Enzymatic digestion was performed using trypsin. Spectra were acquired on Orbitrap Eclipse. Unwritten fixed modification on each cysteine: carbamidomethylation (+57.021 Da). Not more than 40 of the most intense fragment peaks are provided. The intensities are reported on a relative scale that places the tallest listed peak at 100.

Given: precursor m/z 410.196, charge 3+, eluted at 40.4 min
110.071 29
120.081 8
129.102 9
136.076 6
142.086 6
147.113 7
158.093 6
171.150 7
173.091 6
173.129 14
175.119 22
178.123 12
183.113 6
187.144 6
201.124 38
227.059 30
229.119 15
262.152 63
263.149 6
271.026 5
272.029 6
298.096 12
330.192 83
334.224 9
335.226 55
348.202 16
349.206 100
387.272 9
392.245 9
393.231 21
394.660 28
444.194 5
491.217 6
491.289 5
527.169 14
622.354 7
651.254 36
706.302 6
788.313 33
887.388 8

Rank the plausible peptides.
1) IDLVHCNDSR - 99%

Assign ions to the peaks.
262.152 [y2], 201.124 [a2], 651.254 [y5], 788.313 [y6], 110.071 [immonium H], 394.660 [y6++], 175.119 [y1], 229.119 [b2], 527.169 [internal HCND], 887.388 [y7], 491.217 [y4], 158.093 [y1-NH3], 444.194 [y7++]

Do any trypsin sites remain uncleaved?
None present.

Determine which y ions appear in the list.
y1, y2, y4, y5, y6 and y7.